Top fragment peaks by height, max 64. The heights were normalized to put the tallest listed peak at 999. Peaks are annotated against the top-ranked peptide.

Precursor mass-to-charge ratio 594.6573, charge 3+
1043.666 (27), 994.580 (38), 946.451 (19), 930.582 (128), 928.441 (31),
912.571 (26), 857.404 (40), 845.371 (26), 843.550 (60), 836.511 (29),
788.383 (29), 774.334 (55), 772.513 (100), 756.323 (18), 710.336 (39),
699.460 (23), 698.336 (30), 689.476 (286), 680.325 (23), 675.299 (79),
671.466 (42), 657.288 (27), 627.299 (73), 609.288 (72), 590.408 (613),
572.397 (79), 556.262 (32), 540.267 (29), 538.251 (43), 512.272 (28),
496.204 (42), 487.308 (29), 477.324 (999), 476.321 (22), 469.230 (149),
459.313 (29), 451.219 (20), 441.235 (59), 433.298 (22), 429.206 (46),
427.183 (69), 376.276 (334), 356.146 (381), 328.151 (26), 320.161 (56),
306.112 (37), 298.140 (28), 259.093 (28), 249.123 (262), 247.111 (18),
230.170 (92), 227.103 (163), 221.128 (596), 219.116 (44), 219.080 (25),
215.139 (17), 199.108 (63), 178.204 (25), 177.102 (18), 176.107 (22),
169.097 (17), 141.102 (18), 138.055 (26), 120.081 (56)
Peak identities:
imm F 120.081
int(AP-CO) 141.102
int(AP) 169.097
int(PE-CO) 199.108
int(LT) 215.139
int(AM[+15.9949]) 219.080
int(M[+15.9949]V-CO) 219.116
a2 221.128
int(PE) 227.103
intact tag 230.170
int(M[+15.9949]V) 247.111
b2 249.123
int(EE) 259.093
int(APE) 298.140
int(SAM[+15.9949]) 306.112
b3 320.161
int(PEE) 356.146
y1 376.276
int(APEE) 427.183
y2-H2O 459.313
int(PEEI) 469.230
y2 477.324
int(PEEIS) 556.262
y3-H2O 572.397
y3 590.408
int(PEEISA) 627.299
b6-H2O 657.288
y4-H2O 671.466
b6 675.299
y4 689.476
y5-CH4SO 772.513
b7 788.383
y5 836.511
y6-CH4SO 843.550
b8-H2O 857.404
b9-H2O 928.441
y7-CH4SO 930.582
b9 946.451
y7 994.580
y8-CH4SO 1043.666
Suggested sequence: TFAPEEISAM[+15.9949]VLTK[+229.1629]
Confidence: very high, 99%
PTMs: oxidation on M10 and a TMT 6/10/11-plex tag on K14
Chemical formula: C77[13C]4H133N16[15N]O25S
Theoretical neutral mass: 1780.9484 Da
Precursor error: +0.9 ppm
Matched intensity: 87%
Bonds covered: 9 of 13
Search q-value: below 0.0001
Source protein: Endoplasmic reticulum chaperone BiP (Hspa5, P20029)
Residues: 140-153
Protein's organism: Mus musculus
Neutral mass: 1780.950 Da
Stretches of unproven order: T1-F2, P4-E6, S8-A9

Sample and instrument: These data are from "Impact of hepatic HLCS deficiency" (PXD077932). The sample material stems from Mus musculus. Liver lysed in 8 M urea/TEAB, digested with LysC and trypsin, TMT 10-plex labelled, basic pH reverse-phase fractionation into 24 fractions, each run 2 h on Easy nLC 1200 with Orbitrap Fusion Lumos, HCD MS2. Recorded for this sample: run type: fraction series; material: liver; genotype: Hlcs floxed; time: 24 h fasted; tmt mix: eGFP-injected control and iCre-injected Hlcs liver knockout; fraction: 13. Enzyme: trypsin. The fragmentation method was HCD, and the measurements were made on Orbitrap Fusion Lumos.